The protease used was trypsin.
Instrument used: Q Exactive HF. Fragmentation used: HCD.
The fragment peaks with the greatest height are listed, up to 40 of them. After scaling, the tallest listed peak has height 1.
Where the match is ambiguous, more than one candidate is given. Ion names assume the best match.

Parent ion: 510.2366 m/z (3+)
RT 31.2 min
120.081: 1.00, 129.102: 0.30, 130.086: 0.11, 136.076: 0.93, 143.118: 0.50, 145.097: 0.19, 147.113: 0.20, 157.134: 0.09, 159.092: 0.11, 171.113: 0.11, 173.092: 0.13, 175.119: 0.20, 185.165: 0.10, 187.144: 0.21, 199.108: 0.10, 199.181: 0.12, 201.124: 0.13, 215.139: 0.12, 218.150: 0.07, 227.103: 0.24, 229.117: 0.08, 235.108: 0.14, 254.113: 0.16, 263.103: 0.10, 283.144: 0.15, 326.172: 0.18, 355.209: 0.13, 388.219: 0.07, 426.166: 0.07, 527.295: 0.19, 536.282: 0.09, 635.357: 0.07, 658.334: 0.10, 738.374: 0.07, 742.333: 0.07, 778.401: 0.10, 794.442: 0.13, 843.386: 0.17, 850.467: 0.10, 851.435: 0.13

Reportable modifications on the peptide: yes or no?
No, none to report.

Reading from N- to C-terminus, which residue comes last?
Lysine (K)

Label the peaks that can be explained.
F immonium at 120.081, y1-18 at 129.102, y1-17 at 130.086, Y immonium at 136.076, y1 at 147.113, internal IT-28 at 187.144, y2-17 at 201.124, internal IT at 215.139, y2 at 218.150, internal FD-28 at 235.108, internal FD at 263.103, a2 at 283.144, y3 at 355.209, b3 at 426.166, y6 at 742.333, y7 at 843.386

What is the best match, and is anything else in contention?
YFDFITEEEHAK, probability 99%

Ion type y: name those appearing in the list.
y1, y2, y3, y6 and y7.

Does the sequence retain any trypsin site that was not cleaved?
Count: 0.